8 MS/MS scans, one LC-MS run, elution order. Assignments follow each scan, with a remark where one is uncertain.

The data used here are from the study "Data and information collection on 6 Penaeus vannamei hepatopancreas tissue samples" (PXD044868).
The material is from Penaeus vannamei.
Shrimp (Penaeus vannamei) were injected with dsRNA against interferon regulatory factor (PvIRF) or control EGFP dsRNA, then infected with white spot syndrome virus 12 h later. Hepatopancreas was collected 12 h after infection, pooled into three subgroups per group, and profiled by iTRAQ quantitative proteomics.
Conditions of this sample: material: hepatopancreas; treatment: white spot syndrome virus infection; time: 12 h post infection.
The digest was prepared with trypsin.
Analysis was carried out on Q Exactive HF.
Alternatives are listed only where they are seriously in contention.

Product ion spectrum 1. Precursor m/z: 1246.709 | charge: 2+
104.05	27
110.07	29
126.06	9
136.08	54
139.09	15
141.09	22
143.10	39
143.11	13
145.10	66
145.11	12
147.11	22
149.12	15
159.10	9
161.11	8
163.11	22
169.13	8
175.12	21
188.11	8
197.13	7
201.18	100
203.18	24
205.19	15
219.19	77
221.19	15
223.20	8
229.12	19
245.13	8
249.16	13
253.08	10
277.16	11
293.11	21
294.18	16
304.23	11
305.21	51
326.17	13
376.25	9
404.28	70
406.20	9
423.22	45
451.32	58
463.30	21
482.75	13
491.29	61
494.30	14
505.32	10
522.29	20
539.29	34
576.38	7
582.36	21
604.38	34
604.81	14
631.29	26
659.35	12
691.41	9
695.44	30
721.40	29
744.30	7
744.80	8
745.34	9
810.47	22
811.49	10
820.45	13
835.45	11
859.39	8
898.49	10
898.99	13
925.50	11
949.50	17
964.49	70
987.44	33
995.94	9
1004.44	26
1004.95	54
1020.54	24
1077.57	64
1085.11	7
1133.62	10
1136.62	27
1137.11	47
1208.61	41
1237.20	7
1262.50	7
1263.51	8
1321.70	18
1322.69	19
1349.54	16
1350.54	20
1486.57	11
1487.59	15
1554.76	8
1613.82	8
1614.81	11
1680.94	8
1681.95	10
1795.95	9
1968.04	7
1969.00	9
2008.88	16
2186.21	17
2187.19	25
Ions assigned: 451.32 = y1 +K(itraq8), 582.36 = y2 +M, 695.44 = y3 +I, 810.47 = y4 +D, 925.50 = y5 +D, 491.29 = b1 +(itraq8)-W, 604.38 = b2 +L, 691.41 = b3 +S, 820.45 = b4 +E, 949.50 = b5 +E, 1020.54 = b6 +A, 1133.62 = b7 +L, 1680.94 = b9 +K(itraq8)D, 1795.95 = b10 +D, 898.49 = b10++, 463.30 = a1, 576.38 = a2, 1237.20 = p-NH3++, 104.05 = imm(M), 898.99 = b10++ isotope, 1681.95 = b9 isotope
Candidates:
1) (itraq8)-WLSEEALK(itraq8)DDIMK(itraq8) picked at isotope +2 | 0.99
Mods: an iTRAQ 8-plex tag on the N-terminus, an iTRAQ 8-plex tag on K8 and an iTRAQ 8-plex tag on K13; Residues the ladder does not order: none

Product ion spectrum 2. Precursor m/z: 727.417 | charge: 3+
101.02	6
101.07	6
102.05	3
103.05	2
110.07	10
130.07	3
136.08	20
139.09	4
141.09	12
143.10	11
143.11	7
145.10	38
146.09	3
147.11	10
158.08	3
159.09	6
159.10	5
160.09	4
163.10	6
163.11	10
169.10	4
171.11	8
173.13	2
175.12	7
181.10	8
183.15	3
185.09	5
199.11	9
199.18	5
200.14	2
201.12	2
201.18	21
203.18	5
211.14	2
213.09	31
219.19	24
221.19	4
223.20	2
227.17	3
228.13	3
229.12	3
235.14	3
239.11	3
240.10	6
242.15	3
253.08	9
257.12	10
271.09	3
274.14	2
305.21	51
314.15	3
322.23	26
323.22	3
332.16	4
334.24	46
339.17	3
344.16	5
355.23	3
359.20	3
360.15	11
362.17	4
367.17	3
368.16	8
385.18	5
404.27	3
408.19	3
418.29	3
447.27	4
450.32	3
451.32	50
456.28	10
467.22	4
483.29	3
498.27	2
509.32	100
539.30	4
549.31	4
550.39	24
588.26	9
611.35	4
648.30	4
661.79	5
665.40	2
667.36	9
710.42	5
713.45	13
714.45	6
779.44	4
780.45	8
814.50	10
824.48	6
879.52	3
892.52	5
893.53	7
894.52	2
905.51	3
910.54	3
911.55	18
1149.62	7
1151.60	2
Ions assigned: 451.32 = y1 +K(itraq8), 550.39 = y2 +V, 713.45 = y3 +Y, 814.50 = y4 +T, 911.55 = y5 +P, 456.28 = y5++, 227.17 = b2 +LL, 355.23 = b3 +Q, 483.29 = b4 +Q, 611.35 = b5 +Q, 710.42 = b6 +V, 910.54 = b8 +SL, 893.53 = y5-H2O, 894.52 = y5-NH3, 447.27 = y5-H2O++, 779.44 = b7-H2O, 892.52 = b8-H2O, 199.18 = a2, 344.16 = PTY-H2O internal, 360.15 = PDF internal, 362.17 = PTY internal, 498.27 = LQQQ internal, 101.07 = imm(Q), 136.08 = imm(Y)
Candidates:
1) LLQQQVSLPDFPTYVK(itraq8) | 0.99
Mods: an iTRAQ 8-plex tag on K16; Residues the ladder does not order: S7-L8, P9-F11

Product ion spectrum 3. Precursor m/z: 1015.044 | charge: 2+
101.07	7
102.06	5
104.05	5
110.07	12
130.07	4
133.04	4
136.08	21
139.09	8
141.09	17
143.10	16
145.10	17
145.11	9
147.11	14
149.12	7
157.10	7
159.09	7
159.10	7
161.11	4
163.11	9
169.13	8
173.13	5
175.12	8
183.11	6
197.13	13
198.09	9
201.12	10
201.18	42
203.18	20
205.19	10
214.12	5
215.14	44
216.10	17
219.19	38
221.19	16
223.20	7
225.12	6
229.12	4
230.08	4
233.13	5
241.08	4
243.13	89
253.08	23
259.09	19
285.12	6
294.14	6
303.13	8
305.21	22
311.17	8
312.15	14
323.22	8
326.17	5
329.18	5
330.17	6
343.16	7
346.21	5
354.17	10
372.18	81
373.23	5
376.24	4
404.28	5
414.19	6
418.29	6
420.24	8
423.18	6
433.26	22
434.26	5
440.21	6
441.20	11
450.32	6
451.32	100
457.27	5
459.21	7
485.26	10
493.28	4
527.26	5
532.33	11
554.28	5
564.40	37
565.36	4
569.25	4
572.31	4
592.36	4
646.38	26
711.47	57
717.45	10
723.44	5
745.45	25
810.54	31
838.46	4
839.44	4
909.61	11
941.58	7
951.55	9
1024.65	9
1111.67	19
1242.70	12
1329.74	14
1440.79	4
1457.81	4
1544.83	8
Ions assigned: 451.32 = y1 +K(itraq8), 564.40 = y2 +L, 711.47 = y3 +F, 810.54 = y4 +V, 909.61 = y5 +V, 1024.65 = y6 +D, 1111.67 = y7 +S, 1242.70 = y8 +M, 1329.74 = y9 +S, 1457.81 = y10 +Q, 1544.83 = y11 +S, 243.13 = b2 +LE, 372.18 = b3 +E, 485.26 = b4 +L, 1440.79 = y10-NH3, 225.12 = b2-H2O, 354.17 = b3-H2O, 554.28 = b5-H2O, 215.14 = a2, 457.27 = a4, 173.13 = LS-CO internal, 183.11 = LS-H2O internal, 198.09 = SQ-H2O internal, 201.12 = LS internal, 216.10 = SQ internal, 241.08 = EE-H2O internal, 259.09 = EE internal, 285.12 = SQS-H2O internal, 303.13 = SQS internal, 311.17 = LSQ-H2O internal, 312.15 = ELS-H2O internal, 329.18 = LSQ internal, 330.17 = ELS internal, 346.21 = VVF internal, 459.21 = EELS internal, 101.07 = imm(Q), 102.06 = imm(E), 104.05 = imm(M)
Candidates:
1) LEELSQSMSDVVFLK(itraq8) | 0.99
Mods: an iTRAQ 8-plex tag on K15; Residues the ladder does not order: L1-E2

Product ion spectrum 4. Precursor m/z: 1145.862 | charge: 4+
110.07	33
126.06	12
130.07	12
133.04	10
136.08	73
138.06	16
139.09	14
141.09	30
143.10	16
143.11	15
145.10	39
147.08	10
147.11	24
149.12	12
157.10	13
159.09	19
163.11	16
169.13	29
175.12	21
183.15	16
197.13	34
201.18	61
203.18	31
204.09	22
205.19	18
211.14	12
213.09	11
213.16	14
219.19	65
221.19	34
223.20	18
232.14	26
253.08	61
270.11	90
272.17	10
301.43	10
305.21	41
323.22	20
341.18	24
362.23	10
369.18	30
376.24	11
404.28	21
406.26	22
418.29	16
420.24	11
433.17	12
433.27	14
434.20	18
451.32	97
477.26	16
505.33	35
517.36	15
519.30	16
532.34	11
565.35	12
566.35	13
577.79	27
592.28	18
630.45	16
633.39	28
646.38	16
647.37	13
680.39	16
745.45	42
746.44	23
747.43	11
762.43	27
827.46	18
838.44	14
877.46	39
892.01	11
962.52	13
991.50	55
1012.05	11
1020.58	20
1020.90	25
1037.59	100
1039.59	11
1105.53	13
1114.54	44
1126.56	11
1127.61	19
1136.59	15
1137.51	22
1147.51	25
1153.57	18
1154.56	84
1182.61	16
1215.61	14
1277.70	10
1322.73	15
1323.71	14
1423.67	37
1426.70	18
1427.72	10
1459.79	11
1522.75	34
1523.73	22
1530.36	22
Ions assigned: 451.32 = y1 +K(itraq8), 566.35 = y2 +D, 680.39 = y3 +N, 827.46 = y4 +F, 1037.59 = y6 +PL, 519.30 = y6++, 1322.73 = y9 +GEV, 1459.79 = y10 +H, 892.01 = y13++ +PIL, 1530.36 = y21++, 1020.58 = y21+++, 406.26 = b1 +(itraq8)-T, 505.33 = b2 +V, 633.39 = b3 +Q, 762.43 = b4 +E, 1153.57 = b7 +NNY, 270.11 = PGD internal, 369.18 = PGDV internal, 433.17 = YPGD internal, 110.07 = imm(H), 136.08 = imm(Y)
Candidates:
1) (itraq8)-TVQENNYPGDVPVIENEYK(itraq8)PILHGEVPLFNDK(itraq8) | 0.90
Mods: an iTRAQ 8-plex tag on the N-terminus, an iTRAQ 8-plex tag on K19 and an iTRAQ 8-plex tag on K32; Residues the ladder does not order: N5-Y7, P8-V11, P12-K19, P20-L22, G24-V26, P27-L28

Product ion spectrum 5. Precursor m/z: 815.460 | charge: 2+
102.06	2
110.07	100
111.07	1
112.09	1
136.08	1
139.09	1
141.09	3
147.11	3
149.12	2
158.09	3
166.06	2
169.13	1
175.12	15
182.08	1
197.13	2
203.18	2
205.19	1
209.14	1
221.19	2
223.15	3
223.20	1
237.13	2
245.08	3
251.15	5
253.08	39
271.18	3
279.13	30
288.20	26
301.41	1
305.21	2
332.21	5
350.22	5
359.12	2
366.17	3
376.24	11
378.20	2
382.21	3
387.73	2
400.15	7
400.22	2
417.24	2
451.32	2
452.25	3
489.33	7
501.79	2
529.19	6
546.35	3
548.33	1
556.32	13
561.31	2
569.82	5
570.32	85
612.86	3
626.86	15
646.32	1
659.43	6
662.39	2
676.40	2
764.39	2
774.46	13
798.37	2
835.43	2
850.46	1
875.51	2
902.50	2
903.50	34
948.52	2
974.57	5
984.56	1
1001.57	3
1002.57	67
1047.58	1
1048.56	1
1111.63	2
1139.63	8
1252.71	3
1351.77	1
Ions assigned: 182.08 = y1 +Y, 279.13 = y2 +P, 378.20 = y3 +V, 376.24 = b1 +(itraq8)-A, 489.33 = b2 +L, 546.35 = b3 +G, 659.43 = b4 +L, 774.46 = b5 +D, 903.50 = b6 +E, 1002.57 = b7 +V, 1139.63 = b8 +H, 570.32 = b8++, 1252.71 = b9 +L, 626.86 = b9++, 1351.77 = b10 +V, 676.40 = b10++, 984.56 = b7-H2O, 561.31 = b8-H2O++, 875.51 = a6, 974.57 = a7, 1111.63 = a8, 169.13 = VP-CO internal, 197.13 = VP internal, 209.14 = VH-CO internal, 223.15 = HL-CO internal, 237.13 = VH internal, 245.08 = DE internal, 251.15 = HL internal, 350.22 = VHL internal, 366.17 = EVH internal, 102.06 = imm(E), 110.07 = imm(H), 136.08 = imm(Y)
Candidates:
1) (itraq8)-ALGLDEVHLVPY | 0.99
Mods: an iTRAQ 8-plex tag on the N-terminus; Residues the ladder does not order: none

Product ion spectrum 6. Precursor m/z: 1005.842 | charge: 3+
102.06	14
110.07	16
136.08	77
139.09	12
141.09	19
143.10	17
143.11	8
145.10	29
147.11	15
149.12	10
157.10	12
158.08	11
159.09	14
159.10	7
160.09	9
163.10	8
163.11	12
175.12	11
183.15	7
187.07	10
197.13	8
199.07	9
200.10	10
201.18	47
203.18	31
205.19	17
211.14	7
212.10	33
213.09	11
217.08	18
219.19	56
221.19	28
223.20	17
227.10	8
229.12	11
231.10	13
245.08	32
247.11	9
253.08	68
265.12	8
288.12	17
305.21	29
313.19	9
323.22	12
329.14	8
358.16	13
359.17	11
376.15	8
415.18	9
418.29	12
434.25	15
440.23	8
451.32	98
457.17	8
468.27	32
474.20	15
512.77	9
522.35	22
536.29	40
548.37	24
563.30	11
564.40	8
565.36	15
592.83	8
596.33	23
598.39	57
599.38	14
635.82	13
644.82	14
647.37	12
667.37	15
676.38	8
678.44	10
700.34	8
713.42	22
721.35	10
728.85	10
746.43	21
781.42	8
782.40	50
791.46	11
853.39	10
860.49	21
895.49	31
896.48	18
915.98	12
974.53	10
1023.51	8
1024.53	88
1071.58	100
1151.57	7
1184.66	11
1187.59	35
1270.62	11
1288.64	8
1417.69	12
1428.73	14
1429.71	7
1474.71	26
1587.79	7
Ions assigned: 451.32 = y1 +K(itraq8), 598.39 = y2 +F, 713.42 = y3 +D, 860.49 = y4 +F, 974.53 = y5 +N, 1071.58 = y6 +P, 536.29 = y6++, 1184.66 = y7 +I, 592.83 = y7++, 1428.73 = y9 +N(deam)E, 468.27 = b1 +(itraq8)-Y, 596.33 = b2 +Q, 667.37 = b3 +A, 782.40 = b4 +D, 895.49 = b5 +L, 1024.53 = b6 +E, 1187.59 = b7 +Y, 1288.64 = b8 +T, 1417.69 = b9 +E, 1474.71 = b10 +G, 1587.79 = b11 +I, 1270.62 = b8-H2O, 183.15 = IP-CO internal, 187.07 = AD internal, 200.10 = QA internal, 211.14 = IP internal, 212.10 = PN internal, 213.09 = TE-H2O internal, 217.08 = N(deam)E-CO internal, 229.12 = DL internal, 231.10 = TE internal, 245.08 = N(deam)E internal, 247.11 = YT-H2O internal, 265.12 = YT internal, 288.12 = TEG internal, 358.16 = DLE internal, 359.17 = PNF internal, 415.18 = EGIN(deam) internal, 474.20 = PNFD internal, 102.06 = imm(E), 136.08 = imm(Y)
Candidates:
1) (itraq8)-YQADLEYTEGIN(deam)EIPNFDFK(itraq8) | 0.75
2) (itraq8)-YQADLEYTEGINEIPNFDFK(itraq8) picked at isotope +1 | 0.15
The extra dalton could be deamidation or an isotope peak.

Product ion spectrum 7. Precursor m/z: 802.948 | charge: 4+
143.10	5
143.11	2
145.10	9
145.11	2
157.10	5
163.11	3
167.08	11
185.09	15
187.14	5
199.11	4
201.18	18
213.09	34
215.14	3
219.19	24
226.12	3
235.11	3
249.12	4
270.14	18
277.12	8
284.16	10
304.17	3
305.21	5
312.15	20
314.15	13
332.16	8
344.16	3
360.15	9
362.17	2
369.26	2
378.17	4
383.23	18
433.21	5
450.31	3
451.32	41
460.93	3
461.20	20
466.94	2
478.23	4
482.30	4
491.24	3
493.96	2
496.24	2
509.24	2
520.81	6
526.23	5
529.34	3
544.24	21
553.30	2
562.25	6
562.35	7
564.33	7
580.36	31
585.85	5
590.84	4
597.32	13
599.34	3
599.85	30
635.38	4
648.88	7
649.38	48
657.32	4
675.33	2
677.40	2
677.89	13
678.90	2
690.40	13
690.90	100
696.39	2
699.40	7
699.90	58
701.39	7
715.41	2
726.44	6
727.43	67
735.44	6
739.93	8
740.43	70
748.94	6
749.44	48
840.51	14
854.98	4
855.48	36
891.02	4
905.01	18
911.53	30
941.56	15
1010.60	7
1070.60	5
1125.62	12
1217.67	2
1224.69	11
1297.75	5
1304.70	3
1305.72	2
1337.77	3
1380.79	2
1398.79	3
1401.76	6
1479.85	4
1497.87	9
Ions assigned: no ion series assigned
Candidates: no confident match

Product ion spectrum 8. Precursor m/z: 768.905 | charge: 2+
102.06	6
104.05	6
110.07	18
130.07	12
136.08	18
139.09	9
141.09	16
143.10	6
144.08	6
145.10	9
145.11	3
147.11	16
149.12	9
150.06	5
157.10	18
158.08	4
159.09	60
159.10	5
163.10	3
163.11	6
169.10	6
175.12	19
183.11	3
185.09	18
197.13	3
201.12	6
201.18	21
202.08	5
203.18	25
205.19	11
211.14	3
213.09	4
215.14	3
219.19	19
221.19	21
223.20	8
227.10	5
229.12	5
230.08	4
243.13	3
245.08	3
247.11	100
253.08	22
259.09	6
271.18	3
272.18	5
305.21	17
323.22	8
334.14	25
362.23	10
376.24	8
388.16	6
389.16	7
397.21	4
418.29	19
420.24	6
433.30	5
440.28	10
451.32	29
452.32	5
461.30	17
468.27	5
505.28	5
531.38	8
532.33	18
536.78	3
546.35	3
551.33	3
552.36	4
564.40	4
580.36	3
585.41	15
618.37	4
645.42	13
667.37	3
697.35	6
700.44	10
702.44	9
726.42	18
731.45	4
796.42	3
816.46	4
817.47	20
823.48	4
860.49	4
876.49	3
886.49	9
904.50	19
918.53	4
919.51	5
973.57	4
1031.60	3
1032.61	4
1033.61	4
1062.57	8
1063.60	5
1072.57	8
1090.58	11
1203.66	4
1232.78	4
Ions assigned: 150.06 = y1 +M, 247.11 = y2 +P, 334.14 = y3 +S, 362.23 = b1 +(itraq8)-G, 461.30 = b2 +V, 532.33 = b3 +A, 645.42 = b4 +L, 702.44 = b5 +G, 817.47 = b6 +D, 904.50 = b7 +S, 1090.58 = b8 +W, 1203.66 = b9 +I, 886.49 = b7-H2O, 1072.57 = b8-H2O, 433.30 = a2, 104.05 = imm(M), 159.09 = imm(W)
Candidates:
1) (itraq8)-GVALGDSWISPM | 0.99
Mods: an iTRAQ 8-plex tag on the N-terminus; Residues the ladder does not order: none